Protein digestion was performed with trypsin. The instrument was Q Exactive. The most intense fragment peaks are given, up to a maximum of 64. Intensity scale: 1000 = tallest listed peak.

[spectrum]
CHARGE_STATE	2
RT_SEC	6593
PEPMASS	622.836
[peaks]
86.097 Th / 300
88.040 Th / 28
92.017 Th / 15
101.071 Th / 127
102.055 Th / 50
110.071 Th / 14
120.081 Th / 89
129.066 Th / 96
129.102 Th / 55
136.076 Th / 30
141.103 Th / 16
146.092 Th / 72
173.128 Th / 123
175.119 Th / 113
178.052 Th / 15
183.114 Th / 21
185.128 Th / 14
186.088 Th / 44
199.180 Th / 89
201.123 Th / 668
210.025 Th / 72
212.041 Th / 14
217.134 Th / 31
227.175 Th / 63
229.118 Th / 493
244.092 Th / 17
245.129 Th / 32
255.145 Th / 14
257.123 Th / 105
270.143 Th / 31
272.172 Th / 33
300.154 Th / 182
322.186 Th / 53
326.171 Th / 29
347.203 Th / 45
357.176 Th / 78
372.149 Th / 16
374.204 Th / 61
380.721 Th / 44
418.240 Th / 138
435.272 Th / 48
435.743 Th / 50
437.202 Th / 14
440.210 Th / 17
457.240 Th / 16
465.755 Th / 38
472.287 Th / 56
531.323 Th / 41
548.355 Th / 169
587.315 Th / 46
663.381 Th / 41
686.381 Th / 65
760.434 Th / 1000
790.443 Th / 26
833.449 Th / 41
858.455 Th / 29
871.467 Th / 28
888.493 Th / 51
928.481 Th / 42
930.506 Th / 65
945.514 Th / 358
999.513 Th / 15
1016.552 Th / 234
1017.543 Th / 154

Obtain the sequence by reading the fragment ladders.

The precursor has m/z 622.836 and charge 2+, which gives a neutral mass of 1243.657 Da.

The y ions, taken from the C-terminus, build up from water plus a proton (19.018):
y1 175.119: +156.101 = R
y2 322.186: +147.067 = F
y3 435.272: +113.086 = L/I
y4 548.355: +113.083 = L/I
y5 663.381: +115.026 = D
y6 760.434: +97.053 = P
y7 888.493: +128.059 = Q
y8 945.514: +57.021 = G
y9 1016.552: +71.038 = A
Subtract the last y ion from the whole peptide (MH+): 228.11 = a gap consistent with D + L/I, or E + V, or M + P

b series | from N-terminus | start H+ (1.007):
b2 229.118: +228.111 = a gap consistent with D + L/I, or E + V, or M + P
b3 300.154: +71.036 = A
b4 357.176: +57.022 = G

From these steps alone: [228.111 Da]AGQPDLLFR. Leu and Ile weigh the same, so both are written L.

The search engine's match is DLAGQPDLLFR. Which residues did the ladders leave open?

228.111: DL, 228.111 by calculation
Total: 1243.656 Da calculated, 1243.657 Da from the precursor.

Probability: 0.99
Fragment annotation: 175.119 is y1; 322.186 is y2; 435.272 is y3; 548.355 is y4; 663.381 is y5; 760.434 is y6; 380.721 is y6 2+; 888.493 is y7; 945.514 is y8; 1016.552 is y9; 229.118 is b2; 300.154 is b3; 357.176 is b4; 418.240 is y3-NH3; 531.323 is y4-NH3; 871.467 is y7-NH3; 435.743 is y7-H2O 2+; 928.481 is y8-NH3; 88.040 is a1; 201.123 is a2; 129.066 is int AG; 185.128 is int LA; 186.088 is int GQ; 199.180 is int LL-CO; 227.175 is int LL; 257.123 is int AGQ; 326.171 is int PDL; 86.097 is imm L/I; 101.071 is imm Q; 120.081 is imm F